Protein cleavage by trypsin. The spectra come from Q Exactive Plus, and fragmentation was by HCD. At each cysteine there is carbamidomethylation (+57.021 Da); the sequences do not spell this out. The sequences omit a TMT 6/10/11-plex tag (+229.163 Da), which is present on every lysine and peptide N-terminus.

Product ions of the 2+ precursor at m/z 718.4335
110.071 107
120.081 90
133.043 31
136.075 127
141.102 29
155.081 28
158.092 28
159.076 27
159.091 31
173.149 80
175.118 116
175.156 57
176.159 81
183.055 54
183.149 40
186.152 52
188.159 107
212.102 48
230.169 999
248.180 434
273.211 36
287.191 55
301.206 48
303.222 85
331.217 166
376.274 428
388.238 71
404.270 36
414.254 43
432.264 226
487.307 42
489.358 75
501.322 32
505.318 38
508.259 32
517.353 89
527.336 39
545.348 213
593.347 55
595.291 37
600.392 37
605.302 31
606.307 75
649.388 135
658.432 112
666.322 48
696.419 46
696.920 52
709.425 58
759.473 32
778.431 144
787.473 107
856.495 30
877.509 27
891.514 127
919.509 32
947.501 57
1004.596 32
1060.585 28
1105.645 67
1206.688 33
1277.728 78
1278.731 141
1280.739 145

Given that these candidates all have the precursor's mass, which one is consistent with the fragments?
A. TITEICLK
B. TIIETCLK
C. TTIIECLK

C

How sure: confident
Fragment matches: y1 376.27; y2 489.36; y3 649.39; y4 778.43; y5 891.51; y6 1004.60; y7 1105.65; b1 331.22; b2 432.26; b3 545.35; b4 658.43; b5 787.47; b6 947.50; b7 1060.59; b2-18 414.25; b3-18 527.34; a1 303.22; a2 404.27; a3 517.35; a5 759.47; a6 919.51; p-18^2 709.43; imm. C(cam) 133.04; tag ion 230.17